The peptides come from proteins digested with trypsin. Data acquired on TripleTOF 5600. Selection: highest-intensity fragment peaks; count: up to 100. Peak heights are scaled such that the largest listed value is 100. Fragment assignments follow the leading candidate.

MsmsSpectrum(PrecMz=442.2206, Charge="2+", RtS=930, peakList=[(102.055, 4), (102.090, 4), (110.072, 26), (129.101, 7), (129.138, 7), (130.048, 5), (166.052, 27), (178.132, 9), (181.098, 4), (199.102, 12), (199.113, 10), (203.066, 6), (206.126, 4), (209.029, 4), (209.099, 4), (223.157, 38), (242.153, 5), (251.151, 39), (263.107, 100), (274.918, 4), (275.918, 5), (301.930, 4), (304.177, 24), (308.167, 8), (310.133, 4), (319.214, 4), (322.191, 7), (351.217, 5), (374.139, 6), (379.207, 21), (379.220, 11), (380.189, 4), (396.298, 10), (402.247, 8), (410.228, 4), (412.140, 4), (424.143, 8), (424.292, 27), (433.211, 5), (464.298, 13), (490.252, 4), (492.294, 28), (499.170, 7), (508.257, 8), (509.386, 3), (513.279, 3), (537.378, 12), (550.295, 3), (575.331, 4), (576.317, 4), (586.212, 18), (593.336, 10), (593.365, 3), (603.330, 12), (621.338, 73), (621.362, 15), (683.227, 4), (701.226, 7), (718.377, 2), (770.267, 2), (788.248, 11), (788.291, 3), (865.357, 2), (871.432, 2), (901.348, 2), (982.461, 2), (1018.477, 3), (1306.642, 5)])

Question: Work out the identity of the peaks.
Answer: imm(E) = 102.055, imm(H) = 110.072, y1 = 166.052, a2 = 223.157, internal LAG = 242.153, b2 = 251.151, y2 = 263.107, b3-H2O = 304.177, b3 = 322.191, a4 = 351.217, y3-H2O = 374.139, b4 = 379.207, p-H2O++ = 433.211, a5 = 464.298, b5 = 492.294, b6-H2O = 603.330, b6 = 621.338, b7 = 718.377

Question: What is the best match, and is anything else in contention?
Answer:
1) HLAGLEPM[Oxidation]	very strong

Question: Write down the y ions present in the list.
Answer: y1 and y2.

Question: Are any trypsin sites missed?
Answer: No, none.

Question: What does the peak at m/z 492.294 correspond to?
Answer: Peak m/z 492.294 -> b5: the first 5 residues (HLAGL), charge 1+.